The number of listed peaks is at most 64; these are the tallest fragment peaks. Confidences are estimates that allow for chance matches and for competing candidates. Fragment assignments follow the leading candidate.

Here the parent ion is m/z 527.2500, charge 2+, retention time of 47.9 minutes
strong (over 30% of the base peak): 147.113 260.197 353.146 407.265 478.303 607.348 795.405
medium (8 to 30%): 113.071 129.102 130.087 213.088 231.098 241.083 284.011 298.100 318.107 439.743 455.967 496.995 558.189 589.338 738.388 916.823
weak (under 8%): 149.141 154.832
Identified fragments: 147.113 is y1, 260.197 is y2, 407.265 is y3, 478.303 is y4, 607.348 is y5, 738.388 is y6, 795.405 is y7, 129.102 is y1-H2O, 130.087 is y1-NH3, 589.338 is y5-H2O, 241.083 is b2-H2O, 298.100 is b3-H2O, 558.189 is b5-H2O, 231.098 is a2
Candidate: Q[Deamidated]EGMEAFLK, near certain, 99%
PTMs: deamidation on Q1
Molecular formula: C46H72N10O16S
Theoretical neutral mass: 1052.4848 Da
Share of listed intensity explained: 72%
Backbone bonds with an ion: 7 of 8
Taxon: Homo sapiens
Neutral mass: 1052.485 Da
Order not shown by the fragments: Q1-E2

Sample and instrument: Sample: Homo sapiens. Enzyme: trypsin. The fragments were produced by HCD.